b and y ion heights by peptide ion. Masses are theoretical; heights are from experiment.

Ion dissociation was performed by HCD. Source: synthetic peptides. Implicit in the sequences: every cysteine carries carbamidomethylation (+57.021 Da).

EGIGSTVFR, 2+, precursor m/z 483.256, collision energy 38
175.119 180 y1
187.071 130 b2
322.187 150 y2
421.256 130 y3
522.303 200 y4
609.336 250 y5
666.357 999 y6
779.441 70 y7
836.462 70 y8

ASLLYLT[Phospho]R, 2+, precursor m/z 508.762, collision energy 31
159.076 280 b2
175.119 270 y1
272.160 370 b3
356.133 50 y2
373.186 40 y5++
385.245 90 b4
469.217 100 y3
632.280 999 y4
745.364 829 y5
858.448 180 y6
945.481 70 y7

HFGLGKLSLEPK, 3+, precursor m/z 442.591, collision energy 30
147.113 120 y1
244.166 999 y2
285.135 330 b2
320.682 30 b6++
342.156 100 b3
343.708 30 y6++
373.208 40 y3
377.224 130 b7++
407.755 10 y7++
420.740 50 b8++
455.240 140 b4
477.282 30 b9++
486.292 90 y4
512.262 250 b5
521.319 100 y10++
541.803 60 b10++
573.324 490 y5
594.853 110 y11++
640.357 190 b6
686.408 250 y6
753.441 10 b7
871.525 50 y8

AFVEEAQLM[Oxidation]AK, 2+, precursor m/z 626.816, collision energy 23
147.113 70 y1
218.150 160 y2
219.113 939 b2
318.181 460 b3
365.185 200 y3
403.707 10 y7++
447.224 200 b4
468.229 60 y8++
478.269 240 y4
517.763 789 y9++
576.266 170 b5
591.297 120 y10++
606.328 270 y5
647.304 120 b6
677.365 500 y6
775.362 90 b7
806.408 599 y7
888.446 80 b8
935.450 999 y8
1034.519 569 y9
1106.519 40 b10

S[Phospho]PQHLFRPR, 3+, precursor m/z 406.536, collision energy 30
136.589 10 y2++
175.119 100 y1
272.172 120 y2
288.174 70 y4++
344.716 100 y5++
413.246 999 y6++
428.273 10 y3
477.275 240 y7++
525.801 250 y8++
575.341 70 y4
688.425 60 y5

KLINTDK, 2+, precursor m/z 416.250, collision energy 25
147.113 270 y1
242.186 70 b2
262.140 70 y2
355.270 60 b3
363.187 100 y3
477.230 220 y4
570.361 20 b5
590.314 979 y5
685.388 220 b6
703.398 999 y6

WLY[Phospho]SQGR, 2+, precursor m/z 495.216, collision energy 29
175.119 30 y1
232.140 80 y2
300.171 80 b2
360.199 40 y3
402.176 60 y6++
447.231 200 y4
543.200 20 b3
690.261 999 y5
803.345 739 y6

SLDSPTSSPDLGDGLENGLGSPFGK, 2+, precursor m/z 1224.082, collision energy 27
147.113 31 y1
201.123 102 b2
204.134 235 y2
316.150 122 b3
351.203 51 y3
403.182 194 b4
448.255 999 y4
500.235 61 b5
535.287 214 y5
592.309 622 y6
601.283 184 b6
688.315 194 b7
705.393 82 y7
762.414 245 y8
775.347 500 b8
836.912 112 y17++
872.400 20 b9
876.457 245 y9
880.429 41 y18++
923.945 20 y19++
987.427 82 b10
1005.500 235 y10
1022.995 826 y21++
1066.511 214 y22++
1100.511 143 b11
1118.584 41 y11
1124.024 41 y23++
1157.532 41 b12
1175.605 316 y12
1272.559 82 b13
1290.632 92 y13
1347.654 387 y14
1442.665 41 b15
1460.738 143 y15
1571.707 31 b16
1575.765 41 y16
1672.818 744 y17
1685.750 20 b17
1759.850 173 y18
1846.882 92 y19
1855.856 31 b19
1947.929 20 y20
1999.909 31 b21

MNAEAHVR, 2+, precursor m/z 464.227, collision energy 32
175.119 380 y1
241.645 60 y4++
246.091 450 b2
274.187 180 y2
317.128 170 b3
341.685 130 y6++
398.707 80 y7++
411.246 210 y3
482.283 829 y4
611.326 529 y5
682.363 999 y6
796.406 629 y7

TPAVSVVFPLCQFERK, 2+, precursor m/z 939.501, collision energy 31
199.108 190 b2
270.145 629 b3
303.214 80 y2
369.213 310 b4
456.245 180 b5
555.314 150 b6
579.325 20 y4
612.813 20 y9++
654.382 200 b7
755.398 30 y12++
801.451 30 b8
867.414 40 y6
888.977 60 y15++
980.498 30 y7
1077.551 999 y8
1224.619 849 y9
1323.688 649 y10
1422.756 200 y11
1509.788 380 y12
1608.857 30 y13